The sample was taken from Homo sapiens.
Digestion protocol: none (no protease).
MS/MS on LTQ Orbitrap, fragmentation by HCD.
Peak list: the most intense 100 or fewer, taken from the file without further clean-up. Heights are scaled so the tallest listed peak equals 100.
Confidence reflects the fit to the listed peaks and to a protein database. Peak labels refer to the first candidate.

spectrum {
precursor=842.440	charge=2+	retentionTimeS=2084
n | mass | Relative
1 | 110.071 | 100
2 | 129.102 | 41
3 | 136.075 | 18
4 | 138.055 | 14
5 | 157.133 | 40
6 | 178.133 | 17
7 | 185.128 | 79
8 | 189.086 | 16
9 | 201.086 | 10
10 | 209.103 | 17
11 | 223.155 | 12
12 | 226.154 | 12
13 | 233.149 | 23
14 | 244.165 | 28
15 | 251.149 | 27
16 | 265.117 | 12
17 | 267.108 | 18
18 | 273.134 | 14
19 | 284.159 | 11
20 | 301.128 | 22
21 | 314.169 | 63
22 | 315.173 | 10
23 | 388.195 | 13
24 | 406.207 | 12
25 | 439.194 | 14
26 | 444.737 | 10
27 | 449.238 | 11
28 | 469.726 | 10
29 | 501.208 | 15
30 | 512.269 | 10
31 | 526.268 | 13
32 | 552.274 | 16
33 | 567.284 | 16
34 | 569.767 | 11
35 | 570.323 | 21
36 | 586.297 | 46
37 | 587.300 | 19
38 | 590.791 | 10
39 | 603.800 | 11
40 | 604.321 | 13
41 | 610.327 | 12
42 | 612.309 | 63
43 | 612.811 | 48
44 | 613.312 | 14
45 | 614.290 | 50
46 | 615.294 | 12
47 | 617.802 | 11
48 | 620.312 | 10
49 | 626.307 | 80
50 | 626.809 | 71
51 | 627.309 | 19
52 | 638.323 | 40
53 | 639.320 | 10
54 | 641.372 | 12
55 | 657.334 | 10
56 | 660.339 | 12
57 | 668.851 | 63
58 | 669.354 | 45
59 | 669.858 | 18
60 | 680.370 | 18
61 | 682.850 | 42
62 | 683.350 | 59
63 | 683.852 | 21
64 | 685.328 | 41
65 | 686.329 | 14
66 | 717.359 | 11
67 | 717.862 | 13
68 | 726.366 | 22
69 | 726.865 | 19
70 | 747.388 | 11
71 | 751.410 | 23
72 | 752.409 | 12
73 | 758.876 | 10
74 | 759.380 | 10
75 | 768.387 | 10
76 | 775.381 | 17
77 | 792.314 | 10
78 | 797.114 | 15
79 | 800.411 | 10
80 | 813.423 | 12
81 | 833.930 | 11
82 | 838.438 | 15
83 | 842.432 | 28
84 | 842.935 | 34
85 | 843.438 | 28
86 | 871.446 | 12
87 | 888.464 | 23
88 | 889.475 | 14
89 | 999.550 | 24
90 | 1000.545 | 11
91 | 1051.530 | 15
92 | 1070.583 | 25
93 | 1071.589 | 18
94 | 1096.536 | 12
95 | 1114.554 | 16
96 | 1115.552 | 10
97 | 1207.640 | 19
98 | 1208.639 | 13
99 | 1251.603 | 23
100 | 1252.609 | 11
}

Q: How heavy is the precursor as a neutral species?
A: Multiplying (m/z − 1.00728) by 2 gives a neutral mass of 1682.865 Da.

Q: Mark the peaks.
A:
- y2 +TL, 233.149
- y5 +HLS, 570.323
- y7 +TE, 800.411
- y8 +A, 871.446
- y9 +K, 999.550
- y10 +A, 1070.583
- y11 +H, 1207.640
- y11 2+, 604.321
- b2 +LA, 185.128
- b3 +E, 314.169
- b5 +YH, 614.290
- b6 +A, 685.328
- b7 +K, 813.423
- b10 +ATE, 1114.554
- b11 +H, 1251.603
- b11 2+, 626.307
- b12 2+ +L, 682.850
- b13 2+ +S, 726.366
- b10-H2O, 1096.536
- b13-H2O 2+, 717.359
- a2, 157.133
- a5, 586.297
- a6, 657.334
- precursor-NH3 2+, 833.930
- precursor 2+, 842.432
- internal ST, 189.086
- internal AE, 201.086
- internal HA, 209.103
- internal HL-CO, 223.155
- internal HL, 251.149
- internal EH, 267.108
- internal YH-CO, 273.134
- internal YH, 301.128
- internal ATEH, 439.194
- internal AEYH, 501.208
- immonium H, 110.071
- immonium Y, 136.075
- b3 M+1, 315.173
- a5 M+1, 587.300
- b5 M+1, 615.294
- b11 2+ M+1, 626.809
- b11 2+ M+2, 627.309
- b12 2+ M+1, 683.350
- b12 2+ M+2, 683.852
- b6 M+1, 686.329
- b13-H2O 2+ M+1, 717.862
- b13 2+ M+1, 726.865
- precursor 2+ M+1, 842.935
- precursor 2+ M+2, 843.438
- y9 M+1, 1000.545
- y10 M+1, 1071.589
- b10 M+1, 1115.552
- y11 M+1, 1208.639
- b11 M+1, 1252.609

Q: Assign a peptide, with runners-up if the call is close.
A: LAEYHAKATEHLSTL
Chance of being right: 99%

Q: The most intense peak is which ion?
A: m/z 110.071 is labelled immonium H, which refers to the immonium ion of histidine.

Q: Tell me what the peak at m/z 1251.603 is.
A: Ion: b11. m/z: 1251.603. Corresponds to the first 11 residues (LAEYHAKATEH), charge 1+.

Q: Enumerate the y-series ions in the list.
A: y2, y5, y7, y8, y9, y10 and y11.